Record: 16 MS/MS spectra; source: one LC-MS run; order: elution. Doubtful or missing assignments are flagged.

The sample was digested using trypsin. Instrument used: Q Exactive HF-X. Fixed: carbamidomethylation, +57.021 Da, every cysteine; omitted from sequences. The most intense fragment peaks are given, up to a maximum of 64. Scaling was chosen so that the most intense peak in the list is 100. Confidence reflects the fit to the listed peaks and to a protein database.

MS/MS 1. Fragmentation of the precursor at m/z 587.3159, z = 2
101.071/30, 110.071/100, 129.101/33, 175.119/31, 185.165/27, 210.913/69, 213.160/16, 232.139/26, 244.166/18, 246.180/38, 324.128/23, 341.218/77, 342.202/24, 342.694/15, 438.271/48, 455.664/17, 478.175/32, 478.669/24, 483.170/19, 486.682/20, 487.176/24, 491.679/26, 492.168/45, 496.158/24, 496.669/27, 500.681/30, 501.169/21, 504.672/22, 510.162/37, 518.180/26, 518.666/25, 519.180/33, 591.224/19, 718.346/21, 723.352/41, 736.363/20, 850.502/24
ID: ADHPLTTPPPK
Confidence: more likely than not, 70%
Not ruled out: another sequence or form, less likely, 30%
Fragment annotation:
110.071 Imm-H
341.218 y3
438.271 y4
129.101 y1-H2O
850.502 y8
324.128 b3
718.346 b7-H2O
736.363 b7
244.166 y2

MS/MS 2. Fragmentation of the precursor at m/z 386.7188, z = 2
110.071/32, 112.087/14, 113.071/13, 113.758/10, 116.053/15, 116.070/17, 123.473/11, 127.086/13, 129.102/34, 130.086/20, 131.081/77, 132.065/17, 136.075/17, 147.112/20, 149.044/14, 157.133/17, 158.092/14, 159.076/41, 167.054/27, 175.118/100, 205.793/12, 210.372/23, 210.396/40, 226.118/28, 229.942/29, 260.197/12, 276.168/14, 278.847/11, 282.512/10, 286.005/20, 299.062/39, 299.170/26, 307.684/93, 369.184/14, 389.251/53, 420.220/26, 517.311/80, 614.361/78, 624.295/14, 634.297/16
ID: SAPQITR
Confidence: highly likely, 85%
Not ruled out: another sequence or form, less likely, 15%
Theoretical neutral mass: 771.4239 Da
Backbone bonds with an ion: 5 of 6
Residues whose order the peaks leave open: S1-A2
Fragment annotation:
175.118 y1
307.684 y5 2+
517.311 y4
614.361 y5
131.081 a2
389.251 y3
159.076 b2
226.118 PQ internal
299.170 y5-NH3 2+
276.168 y2
158.092 y1-NH3
112.087 Imm-R-NH3

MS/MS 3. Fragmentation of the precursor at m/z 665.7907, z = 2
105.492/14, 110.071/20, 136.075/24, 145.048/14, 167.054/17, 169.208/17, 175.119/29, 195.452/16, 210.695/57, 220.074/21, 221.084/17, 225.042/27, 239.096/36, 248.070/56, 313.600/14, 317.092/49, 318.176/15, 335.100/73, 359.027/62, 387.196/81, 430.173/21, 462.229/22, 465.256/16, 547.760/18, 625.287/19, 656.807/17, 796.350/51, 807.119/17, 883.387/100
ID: no peptide assigned

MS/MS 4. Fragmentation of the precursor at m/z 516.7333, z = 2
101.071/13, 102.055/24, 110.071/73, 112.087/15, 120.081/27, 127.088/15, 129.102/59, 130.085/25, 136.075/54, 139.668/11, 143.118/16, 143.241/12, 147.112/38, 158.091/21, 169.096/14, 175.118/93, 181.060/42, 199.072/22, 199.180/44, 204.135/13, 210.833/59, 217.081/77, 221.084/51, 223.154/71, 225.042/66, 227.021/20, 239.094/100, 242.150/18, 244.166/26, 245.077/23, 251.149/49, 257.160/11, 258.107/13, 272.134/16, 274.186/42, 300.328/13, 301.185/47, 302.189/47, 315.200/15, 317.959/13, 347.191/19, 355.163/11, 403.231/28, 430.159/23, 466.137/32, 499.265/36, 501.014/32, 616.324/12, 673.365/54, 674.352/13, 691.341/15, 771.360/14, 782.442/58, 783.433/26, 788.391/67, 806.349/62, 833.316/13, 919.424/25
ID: DEDGNVEVR
Confidence: more likely than not, 80%
Not ruled out: another sequence or form, less likely, 20%
Fragment annotation:
175.118 y1
217.081 a2
788.391 y7
673.365 y6
274.186 y2
403.231 y3
102.055 Imm-E
245.077 b2
158.091 y1-NH3
112.087 Imm-R-NH3
771.360 y7-NH3
257.160 y2-NH3

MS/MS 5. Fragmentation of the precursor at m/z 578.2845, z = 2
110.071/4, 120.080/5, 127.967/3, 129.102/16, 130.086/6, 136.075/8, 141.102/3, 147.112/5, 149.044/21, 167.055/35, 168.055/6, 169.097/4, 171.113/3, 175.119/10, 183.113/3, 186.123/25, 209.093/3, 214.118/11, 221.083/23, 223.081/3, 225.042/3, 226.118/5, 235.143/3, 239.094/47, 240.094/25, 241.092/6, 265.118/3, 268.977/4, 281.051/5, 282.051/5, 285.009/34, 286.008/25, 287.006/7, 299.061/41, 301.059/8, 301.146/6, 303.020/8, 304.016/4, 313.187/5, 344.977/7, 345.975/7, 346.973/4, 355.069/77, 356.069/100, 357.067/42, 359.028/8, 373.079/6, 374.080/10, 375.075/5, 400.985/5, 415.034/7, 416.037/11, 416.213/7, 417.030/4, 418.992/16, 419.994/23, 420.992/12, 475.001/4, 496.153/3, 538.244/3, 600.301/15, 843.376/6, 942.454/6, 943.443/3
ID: NVVAGDPSPDGK
Confidence: about even, 60%
Not ruled out: another sequence or form, about even, 40%
Fragment annotation:
186.123 a2
129.102 y1-H2O
600.301 y6
214.118 b2
416.213 y4
130.086 y1-NH3
942.454 y10
843.376 y9
313.187 b3
147.112 y1

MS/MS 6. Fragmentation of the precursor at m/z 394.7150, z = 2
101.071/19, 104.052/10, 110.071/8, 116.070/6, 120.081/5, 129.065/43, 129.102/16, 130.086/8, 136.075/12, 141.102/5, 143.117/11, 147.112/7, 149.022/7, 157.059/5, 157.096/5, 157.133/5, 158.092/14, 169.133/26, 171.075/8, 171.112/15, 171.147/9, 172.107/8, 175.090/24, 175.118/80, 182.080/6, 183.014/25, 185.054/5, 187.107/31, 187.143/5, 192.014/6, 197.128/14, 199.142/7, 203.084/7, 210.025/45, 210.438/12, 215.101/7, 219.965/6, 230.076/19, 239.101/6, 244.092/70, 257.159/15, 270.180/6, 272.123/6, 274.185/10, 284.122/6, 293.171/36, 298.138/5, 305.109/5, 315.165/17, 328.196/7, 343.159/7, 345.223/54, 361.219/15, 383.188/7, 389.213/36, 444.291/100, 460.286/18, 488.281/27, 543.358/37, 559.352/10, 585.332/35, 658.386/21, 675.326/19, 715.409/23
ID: unassigned
A peptide near this m/z would explain some peaks: AGDVVAVR [z=2] - b2 129.065, y1 175.118, b3 244.092, y2 274.185, b4 343.159, y3 345.223, y4 444.291, y5 543.358, y6 658.386, y7 715.409

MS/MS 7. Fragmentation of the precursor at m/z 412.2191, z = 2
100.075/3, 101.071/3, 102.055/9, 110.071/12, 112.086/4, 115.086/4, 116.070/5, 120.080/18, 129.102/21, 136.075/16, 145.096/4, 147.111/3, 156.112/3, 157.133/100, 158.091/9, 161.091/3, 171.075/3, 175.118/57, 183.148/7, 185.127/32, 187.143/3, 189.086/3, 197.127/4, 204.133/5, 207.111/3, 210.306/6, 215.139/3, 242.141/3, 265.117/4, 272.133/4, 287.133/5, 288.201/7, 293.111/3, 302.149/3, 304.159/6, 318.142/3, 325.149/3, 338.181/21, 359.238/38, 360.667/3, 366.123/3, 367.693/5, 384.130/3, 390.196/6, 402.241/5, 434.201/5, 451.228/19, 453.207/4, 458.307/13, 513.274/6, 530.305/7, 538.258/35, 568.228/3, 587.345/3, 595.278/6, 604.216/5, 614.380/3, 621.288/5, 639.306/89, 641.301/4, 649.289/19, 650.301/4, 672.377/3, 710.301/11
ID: ALTSFER
Confidence: highly likely, 85%
Not ruled out: another sequence or form, less likely, 15%
Theoretical neutral mass: 822.4236 Da
Backbone bonds with an ion: 5 of 6
Protein's organism: Mus musculus
Residues whose order the peaks leave open: A1-L2
Fragment annotation:
157.133 a2
639.306 y5
175.118 y1
538.258 y4
185.127 b2
451.228 y3
120.080 Imm-F
102.055 Imm-E
158.091 y1-NH3
304.159 y2
434.201 y3-NH3
367.693 y6-H2O 2+
287.133 y2-NH3
197.127 LT-H2O internal
112.086 Imm-R-NH3
215.139 LT internal
187.143 LT-CO internal
171.075 TS-H2O internal
189.086 TS internal
161.091 TS-CO internal

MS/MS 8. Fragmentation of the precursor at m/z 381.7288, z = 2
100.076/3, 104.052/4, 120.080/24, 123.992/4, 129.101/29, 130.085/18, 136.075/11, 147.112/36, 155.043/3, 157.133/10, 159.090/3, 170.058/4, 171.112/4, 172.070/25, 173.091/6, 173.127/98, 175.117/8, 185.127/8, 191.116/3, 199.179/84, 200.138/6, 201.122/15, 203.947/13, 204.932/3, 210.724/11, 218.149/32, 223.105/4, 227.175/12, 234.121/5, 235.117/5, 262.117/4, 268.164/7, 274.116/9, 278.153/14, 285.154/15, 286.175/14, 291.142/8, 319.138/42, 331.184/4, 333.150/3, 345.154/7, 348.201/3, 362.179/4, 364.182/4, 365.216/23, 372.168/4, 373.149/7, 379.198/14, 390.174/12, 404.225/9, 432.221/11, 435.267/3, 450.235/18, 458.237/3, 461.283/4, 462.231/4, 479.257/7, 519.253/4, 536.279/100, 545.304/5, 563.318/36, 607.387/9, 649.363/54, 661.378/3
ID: unassigned

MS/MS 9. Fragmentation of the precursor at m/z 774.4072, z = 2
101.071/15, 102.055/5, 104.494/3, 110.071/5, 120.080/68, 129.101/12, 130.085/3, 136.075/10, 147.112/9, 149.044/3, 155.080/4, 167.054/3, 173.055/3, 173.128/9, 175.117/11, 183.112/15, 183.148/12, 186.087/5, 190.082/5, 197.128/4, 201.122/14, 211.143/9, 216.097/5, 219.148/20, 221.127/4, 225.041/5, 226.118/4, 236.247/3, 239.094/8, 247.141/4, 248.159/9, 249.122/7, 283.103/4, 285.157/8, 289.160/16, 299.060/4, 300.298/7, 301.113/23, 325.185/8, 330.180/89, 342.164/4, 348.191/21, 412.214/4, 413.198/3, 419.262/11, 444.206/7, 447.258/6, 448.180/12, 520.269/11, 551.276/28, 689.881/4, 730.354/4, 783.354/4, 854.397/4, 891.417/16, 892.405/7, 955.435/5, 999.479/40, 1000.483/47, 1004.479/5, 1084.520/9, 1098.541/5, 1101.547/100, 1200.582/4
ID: VTFVPINQESNATK
Confidence: highly likely, 95%
Theoretical neutral mass: 1546.7991 Da
Backbone bonds with an ion: 7 of 13
Residues whose order the peaks leave open: V1-T2, P5-I6, N7-E9, S10-A12
Fragment annotation:
1101.547 y10
330.180 b3-H2O
120.080 Imm-F
551.276 y10 2+
348.191 b3
219.148 FV-CO internal
891.417 y8
101.071 Imm-Q
183.112 b2-H2O
201.122 b2
129.101 y1-H2O
183.148 PI-CO internal
419.262 a4
520.269 y5
211.143 PI internal
1084.520 y10-NH3
147.112 y1
248.159 y2
173.128 a2
325.185 PIN internal
249.122 TF internal
447.258 b4
102.055 Imm-E
1098.541 b10-NH3
186.087 NA internal
247.141 FV internal
197.128 VP internal
221.127 TF-CO internal
130.085 y1-NH3

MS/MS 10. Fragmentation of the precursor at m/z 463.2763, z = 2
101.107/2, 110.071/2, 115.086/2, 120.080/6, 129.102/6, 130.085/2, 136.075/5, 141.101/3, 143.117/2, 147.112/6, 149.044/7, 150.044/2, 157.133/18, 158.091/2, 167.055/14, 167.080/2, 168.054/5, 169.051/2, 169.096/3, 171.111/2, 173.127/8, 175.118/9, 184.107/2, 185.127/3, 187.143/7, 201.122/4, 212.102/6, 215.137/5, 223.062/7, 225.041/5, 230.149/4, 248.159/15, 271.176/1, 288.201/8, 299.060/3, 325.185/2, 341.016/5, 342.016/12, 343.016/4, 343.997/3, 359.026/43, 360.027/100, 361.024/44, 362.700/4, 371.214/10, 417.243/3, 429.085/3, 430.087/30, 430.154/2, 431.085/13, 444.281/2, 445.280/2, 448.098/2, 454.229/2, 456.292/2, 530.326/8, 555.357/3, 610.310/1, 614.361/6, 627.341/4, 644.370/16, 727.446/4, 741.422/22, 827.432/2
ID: AIPNLELR
Confidence: highly likely, 95%
Theoretical neutral mass: 924.5393 Da
Backbone bonds with an ion: 6 of 7
Residues whose order the peaks leave open: A1-I2
Fragment annotation:
741.422 y6
157.133 a2
644.370 y5
371.214 y6 2+
175.118 y1
530.326 y4
288.201 y2
627.341 y5-NH3
362.700 y6-NH3 2+
417.243 y3
185.127 b2
454.229 PNLE internal
158.091 y1-NH3
325.185 IPN internal
271.176 y2-NH3

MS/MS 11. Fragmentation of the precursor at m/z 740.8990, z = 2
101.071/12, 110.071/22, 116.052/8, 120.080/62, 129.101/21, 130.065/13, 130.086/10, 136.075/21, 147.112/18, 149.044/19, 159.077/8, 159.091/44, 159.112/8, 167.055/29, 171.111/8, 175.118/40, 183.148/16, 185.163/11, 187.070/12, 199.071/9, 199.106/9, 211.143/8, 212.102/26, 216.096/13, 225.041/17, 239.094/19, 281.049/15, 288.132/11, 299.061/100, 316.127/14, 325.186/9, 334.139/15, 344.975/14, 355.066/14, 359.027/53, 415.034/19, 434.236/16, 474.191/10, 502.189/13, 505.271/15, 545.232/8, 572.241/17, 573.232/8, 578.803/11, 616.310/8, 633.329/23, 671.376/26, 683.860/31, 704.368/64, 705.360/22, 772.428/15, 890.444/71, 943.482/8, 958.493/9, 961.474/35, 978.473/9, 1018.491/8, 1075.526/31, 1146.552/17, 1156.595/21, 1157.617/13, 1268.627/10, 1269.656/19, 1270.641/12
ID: IPNPTWTPTANIR
Confidence: highly likely, 85%
Not ruled out: another sequence or form, less likely, 15%
Theoretical neutral mass: 1479.7834 Da
Backbone bonds with an ion: 6 of 12
Residues whose order the peaks leave open: I1-P2, P4-T5, P8-I12
Fragment annotation:
890.444 b8-NH3
159.091 Imm-W
175.118 y1
671.376 y6
1156.595 y10
183.148 a2
505.271 b5-H2O
772.428 y7
1270.641 y11
578.803 y10 2+
958.493 y8
325.186 b3
211.143 b2
Further peaks fit a co-eluting peptide: EGFANAWAQAGTTR [z=2] - b2 187.070, b3 334.139, y6 633.329, y9 961.474, y11 1146.552

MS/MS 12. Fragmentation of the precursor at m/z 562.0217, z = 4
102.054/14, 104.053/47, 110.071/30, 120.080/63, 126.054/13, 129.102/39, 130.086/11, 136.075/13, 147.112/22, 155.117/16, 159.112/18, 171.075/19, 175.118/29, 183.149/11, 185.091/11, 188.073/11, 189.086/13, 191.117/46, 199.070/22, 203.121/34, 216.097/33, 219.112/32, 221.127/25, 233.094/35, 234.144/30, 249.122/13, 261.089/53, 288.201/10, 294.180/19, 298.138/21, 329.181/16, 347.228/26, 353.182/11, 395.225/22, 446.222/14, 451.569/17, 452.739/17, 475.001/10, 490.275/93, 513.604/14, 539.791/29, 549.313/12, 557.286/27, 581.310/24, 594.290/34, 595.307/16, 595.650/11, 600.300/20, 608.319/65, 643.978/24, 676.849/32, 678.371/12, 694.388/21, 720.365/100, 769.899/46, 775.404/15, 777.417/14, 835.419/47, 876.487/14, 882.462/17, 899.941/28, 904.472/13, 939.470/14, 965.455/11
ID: ESVMEMVSHHFRPEFINR
Confidence: almost certain, 99%
Theoretical neutral mass: 2244.0568 Da
Backbone bonds with an ion: 11 of 17
Residues whose order the peaks leave open: E1-V3, F11-R12, P13-E14, F15-N17
Fragment annotation:
720.365 y11 2+
608.319 y9 2+
120.080 Imm-F
261.089 ME internal
104.053 Imm-M
835.419 y13 2+
769.899 y12 2+
233.094 ME-CO internal
676.849 y10 2+
110.071 Imm-H
539.791 y8 2+
175.118 y1
899.941 y14 2+
557.286 y13 3+
643.978 y15 3+
199.070 b2-H2O
298.138 b3-H2O
600.300 y14 3+
451.569 y10 3+
775.404 y6
102.054 a1
513.604 y12 3+
189.086 a2
549.313 y4
965.455 y15 2+

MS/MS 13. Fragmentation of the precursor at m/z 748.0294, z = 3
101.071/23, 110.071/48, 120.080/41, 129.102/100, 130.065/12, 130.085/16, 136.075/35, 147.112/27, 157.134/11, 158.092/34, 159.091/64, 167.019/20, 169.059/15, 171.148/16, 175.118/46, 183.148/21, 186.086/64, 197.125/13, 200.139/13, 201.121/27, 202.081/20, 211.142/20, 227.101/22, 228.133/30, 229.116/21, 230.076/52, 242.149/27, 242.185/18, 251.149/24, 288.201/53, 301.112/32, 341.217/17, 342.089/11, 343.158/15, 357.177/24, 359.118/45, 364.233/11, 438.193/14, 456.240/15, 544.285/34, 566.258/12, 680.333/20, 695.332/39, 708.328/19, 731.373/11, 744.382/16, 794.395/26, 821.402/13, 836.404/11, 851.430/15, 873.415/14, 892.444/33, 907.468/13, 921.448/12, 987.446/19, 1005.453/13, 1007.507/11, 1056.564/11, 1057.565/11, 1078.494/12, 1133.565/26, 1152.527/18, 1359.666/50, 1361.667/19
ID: DNEVLHLAWLNSFHQSGM(ox)K
Confidence: highly likely, 95%
Theoretical neutral mass: 2241.0637 Da
Backbone bonds with an ion: 9 of 18
Residues whose order the peaks leave open: D1-N2, V4-L5, W9-H14, S16-M18
Fragment annotation:
129.102 y1-H2O
159.091 Imm-W
230.076 b2
110.071 Imm-H
359.118 b3
120.080 Imm-F
892.444 b8
147.112 y1
101.071 Imm-Q
202.081 a2
680.333 a6
708.328 b6
130.085 y1-NH3
343.158 y6-H2O 2+
456.240 NEVL internal
873.415 y8-CH4SO
438.193 y4
821.402 b7
566.258 y5
836.404 y14 2+
342.089 b3-NH3
364.233 LHL internal

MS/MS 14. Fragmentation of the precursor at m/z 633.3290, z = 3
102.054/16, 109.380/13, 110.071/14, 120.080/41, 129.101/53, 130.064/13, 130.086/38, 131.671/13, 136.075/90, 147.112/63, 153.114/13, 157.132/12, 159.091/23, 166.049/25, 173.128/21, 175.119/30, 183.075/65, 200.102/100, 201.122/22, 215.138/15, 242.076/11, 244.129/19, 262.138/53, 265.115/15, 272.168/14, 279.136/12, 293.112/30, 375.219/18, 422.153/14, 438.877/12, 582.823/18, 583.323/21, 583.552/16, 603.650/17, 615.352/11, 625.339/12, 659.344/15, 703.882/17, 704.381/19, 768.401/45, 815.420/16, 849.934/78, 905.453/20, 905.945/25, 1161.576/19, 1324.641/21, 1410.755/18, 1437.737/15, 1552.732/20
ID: no reliable match

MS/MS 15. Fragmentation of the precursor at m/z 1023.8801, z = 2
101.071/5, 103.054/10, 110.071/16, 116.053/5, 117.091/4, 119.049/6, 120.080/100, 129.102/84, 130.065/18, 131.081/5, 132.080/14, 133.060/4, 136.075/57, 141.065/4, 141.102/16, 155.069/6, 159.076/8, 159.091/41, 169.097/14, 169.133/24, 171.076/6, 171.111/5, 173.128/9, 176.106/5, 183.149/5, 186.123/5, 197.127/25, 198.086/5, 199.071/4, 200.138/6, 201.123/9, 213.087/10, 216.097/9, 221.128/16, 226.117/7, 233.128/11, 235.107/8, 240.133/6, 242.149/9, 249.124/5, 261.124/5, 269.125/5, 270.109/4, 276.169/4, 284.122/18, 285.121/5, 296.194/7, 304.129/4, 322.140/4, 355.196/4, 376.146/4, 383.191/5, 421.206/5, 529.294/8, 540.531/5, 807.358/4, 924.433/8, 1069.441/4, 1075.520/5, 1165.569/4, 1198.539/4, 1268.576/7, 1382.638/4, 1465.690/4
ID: unidentified

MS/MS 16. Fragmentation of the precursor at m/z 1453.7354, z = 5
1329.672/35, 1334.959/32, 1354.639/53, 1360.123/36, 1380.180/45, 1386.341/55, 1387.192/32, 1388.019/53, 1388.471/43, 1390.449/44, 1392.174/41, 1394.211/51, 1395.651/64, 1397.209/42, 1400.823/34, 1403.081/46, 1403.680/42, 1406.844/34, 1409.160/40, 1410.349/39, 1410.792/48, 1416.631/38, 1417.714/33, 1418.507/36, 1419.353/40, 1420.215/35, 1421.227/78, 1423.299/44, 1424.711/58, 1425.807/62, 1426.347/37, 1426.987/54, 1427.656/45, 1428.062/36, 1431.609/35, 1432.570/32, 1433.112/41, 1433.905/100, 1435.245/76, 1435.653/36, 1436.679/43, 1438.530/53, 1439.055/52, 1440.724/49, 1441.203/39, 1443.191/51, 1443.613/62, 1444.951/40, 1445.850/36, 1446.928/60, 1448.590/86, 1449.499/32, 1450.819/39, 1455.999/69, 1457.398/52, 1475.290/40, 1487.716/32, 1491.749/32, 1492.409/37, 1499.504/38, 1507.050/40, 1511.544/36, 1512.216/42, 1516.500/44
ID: not identified